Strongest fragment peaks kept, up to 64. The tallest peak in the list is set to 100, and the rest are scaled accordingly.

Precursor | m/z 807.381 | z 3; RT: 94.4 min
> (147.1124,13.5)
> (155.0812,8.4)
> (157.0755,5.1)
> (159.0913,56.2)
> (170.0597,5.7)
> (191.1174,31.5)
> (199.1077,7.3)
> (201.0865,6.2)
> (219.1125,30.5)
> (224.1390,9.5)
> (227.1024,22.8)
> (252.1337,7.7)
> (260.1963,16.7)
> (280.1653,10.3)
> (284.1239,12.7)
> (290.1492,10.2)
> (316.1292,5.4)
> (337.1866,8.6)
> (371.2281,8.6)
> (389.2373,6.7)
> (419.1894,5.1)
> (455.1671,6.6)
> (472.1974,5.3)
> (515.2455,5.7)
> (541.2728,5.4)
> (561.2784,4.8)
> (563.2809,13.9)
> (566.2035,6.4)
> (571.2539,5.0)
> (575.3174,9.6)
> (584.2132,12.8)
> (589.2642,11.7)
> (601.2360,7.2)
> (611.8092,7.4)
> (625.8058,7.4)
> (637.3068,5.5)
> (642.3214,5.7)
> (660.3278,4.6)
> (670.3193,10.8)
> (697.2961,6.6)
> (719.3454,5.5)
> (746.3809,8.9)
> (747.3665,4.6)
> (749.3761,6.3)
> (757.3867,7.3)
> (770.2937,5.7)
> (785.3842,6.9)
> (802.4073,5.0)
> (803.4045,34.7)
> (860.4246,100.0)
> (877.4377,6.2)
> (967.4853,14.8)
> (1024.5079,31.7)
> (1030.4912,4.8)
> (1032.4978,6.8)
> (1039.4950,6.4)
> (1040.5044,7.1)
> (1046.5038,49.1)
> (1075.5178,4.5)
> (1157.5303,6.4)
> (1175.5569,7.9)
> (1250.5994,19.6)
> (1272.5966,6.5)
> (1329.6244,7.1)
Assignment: NFAAESM(+15.99)VPKGPEWGGGNWEIK
Estimated confidence: 0.98
Modifications: oxidation on M7 | Chemical formula: C109H158N28O33S | Explained intensity: 59% | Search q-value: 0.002 | Specificity: one end was not made by the enzyme | Residues the ladder does not order: N1-K10, P12-E13, G17-N18
What each peak is:
- 860.4246: y8
- 159.0913: Imm-W
- 1046.5038: y9
- 803.4045: y7
- 191.1174: int(FA-CO)
- 219.1125: int(FA)
- 227.1024: int(PE)
- 260.1963: y2
- 147.1124: y1
- 284.1239: int(GPE)
- 290.1492: int(FAA)
- 575.3174: y4
- 746.3809: y6
- 371.2281: y3-H2O
- 155.0812: int(GP)
- 199.1077: int(PE-CO)
- 1329.6244: y12
- 389.2373: y3
- 1272.5966: y11
- 1157.5303: y10-H2O
- 201.0865: int(AE)
- 515.2455: y9-NH3 2+
- 316.1292: b3-NH3
- 419.1894: int(FAAE)

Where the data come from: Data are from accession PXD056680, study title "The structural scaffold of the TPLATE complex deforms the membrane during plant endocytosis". Sample origin: Arabidopsis thaliana. The protease used was trypsin.